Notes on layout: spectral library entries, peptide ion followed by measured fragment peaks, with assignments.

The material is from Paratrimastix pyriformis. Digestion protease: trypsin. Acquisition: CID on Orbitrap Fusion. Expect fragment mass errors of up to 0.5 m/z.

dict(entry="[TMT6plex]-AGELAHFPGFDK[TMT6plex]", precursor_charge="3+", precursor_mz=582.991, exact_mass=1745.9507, mass_to_charge=np.array([230.29, 285.20, 376.34, 377.28, 390.91, 396.86, 404.90, 417.21, 464.45, 469.30, 470.44, 478.40, 487.24, 491.28, 492.27, 526.95, 538.99, 555.49, 577.15, 600.29, 614.97, 628.79, 629.52, 630.94, 638.34, 639.52, 671.34, 672.44, 686.15, 686.87, 695.28, 696.34, 791.46, 792.43, 793.65, 795.90, 808.41, 809.59, 939.50, 940.49, 955.53, 956.53]), intensity=np.array([0.01, 0.01, 0.08, 0.01, 0.13, 0.32, 1.00, 0.01, 0.14, 0.01, 0.23, 0.75, 0.03, 0.05, 0.01, 0.03, 0.04, 0.04, 0.02, 0.03, 0.02, 0.02, 0.02, 0.02, 0.05, 0.01, 0.23, 0.08, 0.02, 0.03, 0.07, 0.02, 0.02, 0.76, 0.34, 0.01, 0.12, 0.06, 0.04, 0.02, 0.09, 0.06]), assignment=["", "", "y1", "y1 iso1", "", "y5^2", "b6^2", "", "", "", "y6^2", "b7^2", "b3", "y2", "y2 iso1", "b8^2", "y7^2", "b9^2", "p-H2O^3", "b4", "", "b10^2", "", "", "y3", "y3 iso1", "b5", "b5 iso1", "", "", "", "", "", "y5", "", "", "b6", "b6 iso1", "y6", "y6 iso1", "b7", "b7 iso1"])
Probability correct: 0.99

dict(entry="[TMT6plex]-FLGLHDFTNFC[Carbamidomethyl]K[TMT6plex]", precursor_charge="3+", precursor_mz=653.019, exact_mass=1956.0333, mass_to_charge=np.array([230.30, 376.27, 377.31, 399.34, 456.74, 457.37, 460.81, 490.25, 514.84, 516.33, 530.33, 536.20, 537.28, 539.29, 547.23, 551.73, 559.78, 562.40, 571.81, 580.90, 587.23, 593.03, 615.09, 616.40, 620.01, 621.33, 622.52, 623.74, 626.51, 628.56, 629.43, 630.38, 631.80, 632.58, 635.01, 637.79, 638.57, 641.20, 642.39, 643.60, 644.42, 647.14, 660.43, 665.36, 683.32, 689.19, 697.24, 702.35, 711.44, 717.74, 741.24, 745.69, 754.19, 766.37, 782.82, 791.29, 797.45, 800.09, 815.55, 892.18, 898.40, 899.74, 1045.56, 1160.47]), intensity=np.array([0.10, 0.34, 0.16, 0.30, 0.86, 0.10, 0.09, 0.08, 0.11, 0.26, 0.72, 0.70, 0.11, 0.09, 0.15, 0.11, 0.08, 0.13, 0.57, 0.48, 0.11, 0.08, 0.16, 0.13, 0.13, 0.17, 0.10, 0.13, 0.09, 0.20, 0.14, 0.11, 0.60, 0.21, 0.24, 0.75, 0.15, 1.00, 0.08, 0.13, 0.38, 0.75, 0.25, 0.09, 0.57, 0.10, 0.24, 0.11, 0.79, 0.11, 0.12, 0.11, 0.10, 0.09, 0.14, 0.15, 0.54, 0.09, 0.08, 0.09, 0.40, 0.14, 0.13, 0.10]), assignment=["", "y1", "", "b5^2 or y4^2", "b6^2", "", "", "b2", "", "", "b7^2", "y2", "y2 iso1", "", "b3", "", "", "", "b8-H2O^2 or y7-H2O^2", "y7^2 or b8^2", "", "", "", "", "", "", "", "", "", "", "", "", "", "", "", "b9^2", "", "", "", "", "", "p-H2O^3", "b4", "y3-H2O", "y3", "", "", "b10-H2O^2", "b10^2", "", "", "", "", "", "", "b11^2 or y11^2", "b5 or y4", "", "", "", "y5", "", "y6", "y7 or b8"])
Probability correct: 0.99

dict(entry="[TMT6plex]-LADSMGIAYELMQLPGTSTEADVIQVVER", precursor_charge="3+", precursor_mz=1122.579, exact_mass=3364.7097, mass_to_charge=np.array([403.30, 630.24, 641.49, 697.40, 698.34, 740.27, 743.51, 744.50, 758.74, 762.78, 763.80, 792.03, 792.63, 801.11, 842.31, 857.44, 858.33, 883.38, 884.10, 917.55, 957.34, 971.47, 972.19, 988.48, 989.51, 1011.02, 1011.84, 1028.65, 1029.70, 1054.42, 1086.50, 1094.12, 1099.42, 1151.64, 1153.48, 1157.72, 1258.64, 1259.67, 1280.67, 1281.75, 1297.89, 1312.47, 1345.78, 1346.86, 1368.68, 1369.65, 1393.76, 1394.93, 1482.65, 1507.72, 1516.47, 1525.71, 1531.90, 1582.79, 1600.88, 1601.80, 1602.90, 1652.87, 1653.89, 1654.83, 1713.86, 1765.86, 1766.94, 1767.92]), intensity=np.array([0.09, 0.20, 0.07, 0.48, 0.15, 0.08, 0.21, 0.16, 0.08, 0.29, 0.14, 0.08, 0.13, 0.86, 0.09, 0.09, 0.15, 0.89, 1.00, 0.16, 0.17, 0.10, 0.08, 0.31, 0.07, 0.11, 0.08, 0.18, 0.10, 0.08, 0.08, 0.08, 0.15, 0.09, 0.10, 0.10, 0.10, 0.08, 0.16, 0.10, 0.07, 0.08, 0.15, 0.15, 0.17, 0.09, 0.13, 0.09, 0.45, 0.08, 0.17, 0.08, 0.10, 0.13, 0.87, 0.74, 0.22, 0.25, 0.08, 0.08, 0.08, 0.57, 0.33, 0.14]), assignment=["y3", "", "", "b11^2", "", "", "y6", "", "", "", "", "y15-H2O^2", "", "y15^2", "", "y16^2", "", "b14^2", "", "b7", "", "", "", "b8", "b8 iso1", "b17^2", "", "y9", "y9 iso1", "b18^2", "", "", "", "b9", "", "y10", "y11", "y11 iso1", "b10", "", "", "b23^2", "y12", "y12 iso1", "b24^2", "", "b11", "b11 iso1", "b26^2", "", "", "", "b27^2", "", "y15", "y15 iso1", "", "b13", "b13 iso1", "", "y16", "b14", "b14 iso1", ""])
Probability correct: 0.99

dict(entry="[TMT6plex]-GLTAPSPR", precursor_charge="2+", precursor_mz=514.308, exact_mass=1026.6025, mass_to_charge=np.array([158.09, 175.17, 212.25, 230.21, 255.17, 272.19, 287.27, 341.35, 372.34, 400.30, 431.69, 435.22, 439.24, 456.30, 457.30, 465.83, 468.25, 470.00, 481.24, 482.31, 483.26, 487.36, 490.20, 491.37, 492.27, 493.22, 493.97, 496.68, 498.05, 499.22, 500.10, 501.30, 502.30, 505.41, 508.30, 527.29, 528.38, 544.34, 548.37, 554.34, 571.67, 572.35, 573.29, 597.95, 610.44, 628.38, 632.33, 669.28, 687.25, 726.53, 728.43, 738.34, 741.39, 754.01, 756.40, 798.41, 853.39, 855.45, 869.40, 870.52, 871.47, 872.36, 873.41, 874.82]), intensity=np.array([0.05, 0.11, 0.08, 0.17, 0.46, 0.11, 0.15, 0.05, 0.13, 0.22, 0.04, 0.05, 0.10, 0.24, 0.07, 0.04, 0.03, 0.04, 0.06, 0.05, 0.08, 0.04, 0.06, 0.04, 0.48, 0.25, 0.04, 0.11, 0.09, 0.67, 0.04, 0.29, 0.04, 0.87, 0.06, 0.13, 0.07, 0.08, 0.05, 0.09, 0.06, 0.77, 0.05, 0.04, 0.04, 0.33, 0.03, 0.06, 0.07, 0.04, 0.13, 0.09, 0.14, 0.06, 1.00, 0.22, 0.08, 0.04, 0.22, 0.31, 0.10, 0.39, 0.62, 0.05]), assignment=["y1-NH3", "y1", "", "", "y2-NH3 or y5-H2O^2", "y2", "b1", "", "a2", "b2", "", "", "y4-NH3", "y4", "y4 iso1", "", "", "", "", "", "b3-H2O", "", "", "", "", "", "", "", "", "", "", "b3", "b3 iso1", "p-H2O^2", "", "y5", "", "a4", "", "b4-H2O", "", "b4", "b4 iso1", "", "y6-H2O", "y6", "", "", "", "", "a6", "", "y7", "", "b6", "", "b7", "", "", "", "", "", "", ""])
Probability correct: 0.99

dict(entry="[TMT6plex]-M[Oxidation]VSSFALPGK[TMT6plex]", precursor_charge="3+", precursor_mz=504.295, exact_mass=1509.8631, mass_to_charge=np.array([247.26, 265.71, 266.36, 308.36, 322.21, 344.22, 353.35, 354.10, 360.15, 375.09, 376.24, 379.44, 390.27, 393.97, 400.28, 403.03, 428.47, 433.36, 433.99, 434.62, 438.02, 438.87, 456.58, 458.80, 459.71, 462.99, 463.91, 464.99, 466.08, 468.32, 470.92, 472.42, 473.56, 477.71, 480.01, 482.99, 484.88, 486.10, 487.04, 488.23, 488.85, 490.27, 491.35, 492.25, 495.37, 498.06, 529.31, 530.32, 531.28, 535.85, 539.01, 541.54, 559.60, 568.05, 576.12, 613.26, 643.13, 648.60, 651.75, 659.13, 699.72, 868.43, 869.60, 981.53]), intensity=np.array([0.06, 0.75, 0.11, 0.09, 0.06, 0.05, 0.07, 0.05, 0.06, 0.10, 0.17, 0.06, 0.05, 0.05, 0.05, 0.05, 0.08, 0.17, 0.05, 0.19, 0.06, 0.08, 0.05, 0.05, 0.08, 0.06, 0.05, 0.08, 0.11, 0.06, 0.10, 0.06, 0.10, 0.09, 0.09, 0.06, 0.06, 0.13, 0.06, 0.17, 0.06, 0.20, 1.00, 0.91, 0.17, 0.29, 0.07, 0.77, 0.20, 0.08, 0.08, 0.05, 0.11, 0.06, 0.06, 0.05, 0.05, 0.06, 0.05, 0.05, 0.12, 0.21, 0.05, 0.35]), assignment=["", "y3^2", "", "", "y4^2", "", "", "", "", "", "y1", "", "", "", "", "", "", "y2", "", "b6^2", "", "", "", "", "", "", "", "", "", "", "", "", "", "", "", "", "", "", "", "", "", "", "b7^2", "", "", "", "", "y3", "y3 iso1", "", "", "", "", "", "", "", "", "", "", "", "", "b6", "b6 iso1", "b7"])
Probability correct: 0.98